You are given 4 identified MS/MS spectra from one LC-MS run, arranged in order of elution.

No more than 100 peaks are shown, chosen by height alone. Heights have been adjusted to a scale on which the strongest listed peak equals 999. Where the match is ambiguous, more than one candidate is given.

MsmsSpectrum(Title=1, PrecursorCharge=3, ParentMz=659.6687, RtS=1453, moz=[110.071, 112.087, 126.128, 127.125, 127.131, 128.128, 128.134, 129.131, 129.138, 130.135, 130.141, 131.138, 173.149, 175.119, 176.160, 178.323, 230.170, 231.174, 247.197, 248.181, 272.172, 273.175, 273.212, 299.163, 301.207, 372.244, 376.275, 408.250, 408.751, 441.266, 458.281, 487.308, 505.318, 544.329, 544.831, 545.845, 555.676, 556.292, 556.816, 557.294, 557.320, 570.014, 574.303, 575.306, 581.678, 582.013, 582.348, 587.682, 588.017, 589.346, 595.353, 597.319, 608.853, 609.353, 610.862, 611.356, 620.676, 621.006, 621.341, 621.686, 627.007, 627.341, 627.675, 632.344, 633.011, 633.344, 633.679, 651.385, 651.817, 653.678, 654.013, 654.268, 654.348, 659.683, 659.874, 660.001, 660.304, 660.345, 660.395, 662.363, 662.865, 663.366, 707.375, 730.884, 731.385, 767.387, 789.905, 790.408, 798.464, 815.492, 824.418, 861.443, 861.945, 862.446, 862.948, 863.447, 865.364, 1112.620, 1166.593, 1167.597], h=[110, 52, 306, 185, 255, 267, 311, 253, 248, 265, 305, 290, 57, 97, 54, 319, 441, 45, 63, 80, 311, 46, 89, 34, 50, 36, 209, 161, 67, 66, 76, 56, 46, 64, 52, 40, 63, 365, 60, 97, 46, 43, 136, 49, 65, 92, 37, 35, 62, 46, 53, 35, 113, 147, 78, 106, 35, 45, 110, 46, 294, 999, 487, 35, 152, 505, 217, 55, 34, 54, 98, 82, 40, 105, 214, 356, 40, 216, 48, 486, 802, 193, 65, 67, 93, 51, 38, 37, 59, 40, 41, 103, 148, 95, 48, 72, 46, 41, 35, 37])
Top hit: (+229.16)-AAS(+79.97)DPNPAEPARDK(+229.16) (confident, 98%)
Fragment matches:
376.275  y1
815.492  y5
408.250  y5++
1112.620  y8
556.816  y8++
662.363  y10++
301.207  b1
372.244  b2
654.268  b4
865.364  b6
798.464  y5-NH3
789.905  y13-H3PO4++
441.266  b3-H3PO4
556.292  b4-H3PO4
767.387  b6-H3PO4
273.212  a1
627.007  parent-H3PO4+++
112.087  imm(R-NH3)
230.170  tag ion
126.128  tag reporter
127.125  tag reporter
127.131  tag reporter
128.128  tag reporter
128.134  tag reporter
129.131  tag reporter
129.138  tag reporter
130.135  tag reporter
130.141  tag reporter
131.138  tag reporter
231.174  tag ion 13C
408.751  y5++ 13C
557.294  b4-H3PO4 13C
557.320  y8++ 13C
790.408  y13-H3PO4++ 13C

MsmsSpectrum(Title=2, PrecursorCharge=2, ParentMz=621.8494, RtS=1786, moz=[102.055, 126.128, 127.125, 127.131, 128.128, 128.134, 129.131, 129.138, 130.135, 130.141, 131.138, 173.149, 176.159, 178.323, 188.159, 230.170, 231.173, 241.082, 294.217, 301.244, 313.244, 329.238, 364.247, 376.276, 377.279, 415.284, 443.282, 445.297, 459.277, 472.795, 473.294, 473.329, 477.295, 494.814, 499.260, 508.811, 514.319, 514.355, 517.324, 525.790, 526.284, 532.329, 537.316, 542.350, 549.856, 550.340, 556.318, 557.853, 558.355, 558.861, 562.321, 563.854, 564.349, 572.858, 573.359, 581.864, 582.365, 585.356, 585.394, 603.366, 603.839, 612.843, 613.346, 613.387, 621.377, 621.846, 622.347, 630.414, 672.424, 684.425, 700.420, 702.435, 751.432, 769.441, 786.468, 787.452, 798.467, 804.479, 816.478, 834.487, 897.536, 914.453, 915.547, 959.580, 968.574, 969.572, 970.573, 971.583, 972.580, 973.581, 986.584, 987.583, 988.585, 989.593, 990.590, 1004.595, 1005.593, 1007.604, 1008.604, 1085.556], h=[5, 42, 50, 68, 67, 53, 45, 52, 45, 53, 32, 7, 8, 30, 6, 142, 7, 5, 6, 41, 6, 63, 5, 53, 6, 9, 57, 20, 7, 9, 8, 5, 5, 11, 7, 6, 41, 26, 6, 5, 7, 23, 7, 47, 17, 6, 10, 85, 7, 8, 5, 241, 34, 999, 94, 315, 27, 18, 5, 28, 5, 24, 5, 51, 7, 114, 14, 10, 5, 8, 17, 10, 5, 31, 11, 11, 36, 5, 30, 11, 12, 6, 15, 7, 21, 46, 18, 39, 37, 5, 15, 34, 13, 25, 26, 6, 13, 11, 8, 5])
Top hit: (+229.16)-VNVASS(+79.97)K(+229.16) (fairly confident, 95%)
Fragment matches:
376.276  y1
914.453  y6
329.238  b1
443.282  b2
542.350  b3
613.387  b4
700.420  b5
445.297  y2-H3PO4
532.329  y3-H3PO4
603.366  y4-H3PO4
702.435  y5-H3PO4
816.478  y6-H3PO4
769.441  b6-H3PO4
301.244  a1
415.284  a2
514.355  a3
585.394  a4
672.424  a5
572.858  parent-H3PO4++
612.843  parent-H2O++
621.846  parent++
230.170  tag ion
126.128  tag reporter
127.125  tag reporter
127.131  tag reporter
128.128  tag reporter
128.134  tag reporter
129.131  tag reporter
129.138  tag reporter
130.135  tag reporter
130.141  tag reporter
131.138  tag reporter
231.173  tag ion 13C
377.279  y1 13C
573.359  parent-H3PO4++ 13C
613.346  parent-H2O++ 13C
622.347  parent++ 13C

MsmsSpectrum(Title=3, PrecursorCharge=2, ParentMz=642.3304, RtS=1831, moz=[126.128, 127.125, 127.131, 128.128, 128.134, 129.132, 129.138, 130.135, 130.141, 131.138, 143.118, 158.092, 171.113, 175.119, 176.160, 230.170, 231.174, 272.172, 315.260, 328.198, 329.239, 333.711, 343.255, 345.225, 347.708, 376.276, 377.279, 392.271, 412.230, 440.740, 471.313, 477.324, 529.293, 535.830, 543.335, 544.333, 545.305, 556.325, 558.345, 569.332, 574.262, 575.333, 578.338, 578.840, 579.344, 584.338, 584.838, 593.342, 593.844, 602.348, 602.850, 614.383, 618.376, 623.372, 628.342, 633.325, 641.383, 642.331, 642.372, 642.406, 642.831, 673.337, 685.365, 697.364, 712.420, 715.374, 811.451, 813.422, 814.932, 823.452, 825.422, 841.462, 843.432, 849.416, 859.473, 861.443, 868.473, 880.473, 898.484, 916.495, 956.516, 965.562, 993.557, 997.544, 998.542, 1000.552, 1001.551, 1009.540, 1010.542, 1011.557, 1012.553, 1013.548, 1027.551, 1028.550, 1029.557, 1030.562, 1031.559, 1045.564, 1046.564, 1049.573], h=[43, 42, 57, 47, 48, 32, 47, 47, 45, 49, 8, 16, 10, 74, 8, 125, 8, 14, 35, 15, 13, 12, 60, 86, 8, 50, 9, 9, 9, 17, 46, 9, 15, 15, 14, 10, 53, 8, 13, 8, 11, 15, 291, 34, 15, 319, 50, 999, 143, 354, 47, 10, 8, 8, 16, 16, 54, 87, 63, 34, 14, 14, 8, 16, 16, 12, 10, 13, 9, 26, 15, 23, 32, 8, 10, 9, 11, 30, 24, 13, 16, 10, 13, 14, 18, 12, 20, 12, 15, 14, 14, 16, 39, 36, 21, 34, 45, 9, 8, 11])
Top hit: (+229.16)-IQST(+79.97)AEGIR (confident, 98%)
Fragment matches:
175.119  y1
345.225  y3
545.305  y5
343.255  b1
471.313  b2
558.345  b3
158.092  y1-NH3
328.198  y3-NH3
628.342  y6-H3PO4
715.374  y7-H3PO4
843.432  y8-H3PO4
712.420  b5-H3PO4
841.462  b6-H3PO4
898.484  b7-H3PO4
315.260  a1
593.342  parent-H3PO4++
633.325  parent-H2O++
642.331  parent++
143.118  int GI-CO
171.113  int GI
230.170  tag ion
126.128  tag reporter
127.125  tag reporter
127.131  tag reporter
128.128  tag reporter
128.134  tag reporter
129.132  tag reporter
129.138  tag reporter
130.135  tag reporter
130.141  tag reporter
131.138  tag reporter
231.174  tag ion 13C
593.844  parent-H3PO4++ 13C
642.831  parent++ 13C

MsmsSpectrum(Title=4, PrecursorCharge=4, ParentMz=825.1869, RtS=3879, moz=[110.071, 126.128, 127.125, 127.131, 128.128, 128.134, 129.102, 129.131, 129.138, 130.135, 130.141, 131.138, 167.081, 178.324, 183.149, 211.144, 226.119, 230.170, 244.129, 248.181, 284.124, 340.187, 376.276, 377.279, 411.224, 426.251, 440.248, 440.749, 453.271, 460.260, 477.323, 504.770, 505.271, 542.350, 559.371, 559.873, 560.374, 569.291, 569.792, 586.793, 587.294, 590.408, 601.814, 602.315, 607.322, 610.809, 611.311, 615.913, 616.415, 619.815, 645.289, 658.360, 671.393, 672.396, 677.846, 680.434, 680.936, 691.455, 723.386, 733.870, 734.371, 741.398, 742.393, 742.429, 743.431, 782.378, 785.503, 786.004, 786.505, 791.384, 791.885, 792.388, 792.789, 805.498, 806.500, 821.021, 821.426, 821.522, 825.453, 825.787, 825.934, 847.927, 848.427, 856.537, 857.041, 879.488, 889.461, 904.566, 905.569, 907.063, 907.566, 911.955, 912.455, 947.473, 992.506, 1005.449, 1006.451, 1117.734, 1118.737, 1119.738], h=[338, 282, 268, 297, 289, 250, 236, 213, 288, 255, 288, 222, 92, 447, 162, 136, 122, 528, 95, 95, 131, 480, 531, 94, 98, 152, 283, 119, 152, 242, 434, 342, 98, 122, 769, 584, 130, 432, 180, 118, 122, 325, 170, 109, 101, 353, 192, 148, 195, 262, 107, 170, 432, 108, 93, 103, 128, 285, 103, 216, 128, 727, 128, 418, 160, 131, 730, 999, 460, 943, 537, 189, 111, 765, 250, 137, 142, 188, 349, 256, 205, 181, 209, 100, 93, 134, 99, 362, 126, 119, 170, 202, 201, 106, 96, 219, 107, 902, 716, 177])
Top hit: (+229.16)-ETPTT(+79.97)PS(+79.97)PEGVTAAPLEIPISSK(+229.16)K(+229.16) (confident, 98%)
Fragment matches:
376.276  y1
1117.734  y6
559.371  y6++
615.913  y7++
680.434  y8++
785.503  y10++
821.021  y11++
856.537  y12++
907.063  y13++
460.260  b2
658.360  b4
741.398  b5-H3PO4
1005.449  b7-H3PO4
226.119  int TAA-H2O
244.129  int TAA
284.124  int PEG
340.187  int PLE
411.224  int APLE
453.271  int PLEI
230.170  tag ion
126.128  tag reporter
127.125  tag reporter
127.131  tag reporter
128.128  tag reporter
128.134  tag reporter
129.131  tag reporter
129.138  tag reporter
130.135  tag reporter
130.141  tag reporter
131.138  tag reporter
377.279  y1 13C
559.873  y6++ 13C
560.374  y6++ 13C2
616.415  y7++ 13C
680.936  y8++ 13C
786.004  y10++ 13C
786.505  y10++ 13C2
821.522  y11++ 13C
857.041  y12++ 13C
907.566  y13++ 13C
1006.451  b7-H3PO4 13C
1118.737  y6 13C
1119.738  y6 13C2

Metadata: The sample under study is from Mus musculus. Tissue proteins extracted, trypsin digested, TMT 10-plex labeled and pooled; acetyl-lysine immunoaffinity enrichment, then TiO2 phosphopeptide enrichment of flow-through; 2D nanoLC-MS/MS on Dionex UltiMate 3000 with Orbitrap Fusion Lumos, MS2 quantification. Experimental condition: strain: C57BL/6J; material: quadriceps muscle; extract: TiO2 phosphopeptide enrichment (acetyl-lysine flow-through); sex: male; mixed groups: young, aged, aged + Corylin, pooled reference. Enzymatic digestion was performed using trypsin. The data come from Orbitrap Fusion Lumos.